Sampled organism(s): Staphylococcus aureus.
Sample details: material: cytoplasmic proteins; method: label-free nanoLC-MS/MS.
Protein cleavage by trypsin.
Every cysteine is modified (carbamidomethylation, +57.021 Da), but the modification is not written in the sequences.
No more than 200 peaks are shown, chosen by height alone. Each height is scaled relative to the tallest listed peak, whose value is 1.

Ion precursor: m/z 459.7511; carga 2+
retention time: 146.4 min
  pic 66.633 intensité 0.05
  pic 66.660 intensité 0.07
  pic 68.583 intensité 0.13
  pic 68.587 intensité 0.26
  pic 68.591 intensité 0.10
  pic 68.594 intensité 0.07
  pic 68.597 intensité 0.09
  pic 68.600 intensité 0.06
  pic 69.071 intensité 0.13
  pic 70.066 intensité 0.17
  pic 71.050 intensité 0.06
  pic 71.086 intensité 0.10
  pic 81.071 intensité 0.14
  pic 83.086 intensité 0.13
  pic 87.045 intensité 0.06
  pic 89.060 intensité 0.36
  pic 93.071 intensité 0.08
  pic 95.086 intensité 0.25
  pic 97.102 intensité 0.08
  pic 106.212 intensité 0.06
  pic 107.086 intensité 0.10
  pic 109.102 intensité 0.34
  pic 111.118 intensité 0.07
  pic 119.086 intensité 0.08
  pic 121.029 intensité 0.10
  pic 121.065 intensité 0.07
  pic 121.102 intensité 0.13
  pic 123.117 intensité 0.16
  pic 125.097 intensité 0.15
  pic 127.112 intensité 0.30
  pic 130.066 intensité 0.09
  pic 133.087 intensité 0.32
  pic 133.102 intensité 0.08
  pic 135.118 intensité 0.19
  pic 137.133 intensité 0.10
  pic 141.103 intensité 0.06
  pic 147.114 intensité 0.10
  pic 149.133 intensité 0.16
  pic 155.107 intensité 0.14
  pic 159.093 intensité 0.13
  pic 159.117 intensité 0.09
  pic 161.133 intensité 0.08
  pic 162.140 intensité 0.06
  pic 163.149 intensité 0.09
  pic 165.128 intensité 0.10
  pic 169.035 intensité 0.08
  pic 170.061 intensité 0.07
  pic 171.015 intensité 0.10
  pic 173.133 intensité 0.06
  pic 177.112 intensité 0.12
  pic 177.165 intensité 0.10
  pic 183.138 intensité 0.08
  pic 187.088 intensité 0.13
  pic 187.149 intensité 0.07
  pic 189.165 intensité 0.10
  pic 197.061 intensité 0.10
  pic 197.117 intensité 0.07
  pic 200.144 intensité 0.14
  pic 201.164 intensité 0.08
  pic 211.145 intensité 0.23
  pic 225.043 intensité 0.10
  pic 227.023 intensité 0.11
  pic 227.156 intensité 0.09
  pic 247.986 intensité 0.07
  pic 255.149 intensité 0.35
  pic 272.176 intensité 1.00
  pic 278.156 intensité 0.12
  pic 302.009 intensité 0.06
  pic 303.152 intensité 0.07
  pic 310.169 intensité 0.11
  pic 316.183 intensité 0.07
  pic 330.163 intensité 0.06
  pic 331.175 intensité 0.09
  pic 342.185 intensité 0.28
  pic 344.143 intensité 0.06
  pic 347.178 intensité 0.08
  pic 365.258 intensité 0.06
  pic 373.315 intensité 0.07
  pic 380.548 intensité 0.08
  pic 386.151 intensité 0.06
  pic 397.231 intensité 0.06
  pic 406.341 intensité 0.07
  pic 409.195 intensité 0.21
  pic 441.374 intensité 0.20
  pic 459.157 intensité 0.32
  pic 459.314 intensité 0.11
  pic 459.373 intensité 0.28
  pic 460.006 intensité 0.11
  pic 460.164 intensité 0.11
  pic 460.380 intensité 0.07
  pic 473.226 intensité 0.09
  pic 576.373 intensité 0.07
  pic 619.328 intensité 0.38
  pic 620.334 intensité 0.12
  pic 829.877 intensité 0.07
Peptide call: WIPLMMK (firm, 98%)
Modified residues: none
Matched intensity: 19%
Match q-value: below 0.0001
Observed mass: 917.488 Da
Stretches of unproven order: W1-I2
Assigned peaks: 147.114 y1, 278.156 y2, 409.195 y3, 619.328 y5, 310.169 y5(2+), 397.231 b3, 272.176 a2, 70.066 immonium P, 159.093 immonium W, 620.334 y5 13C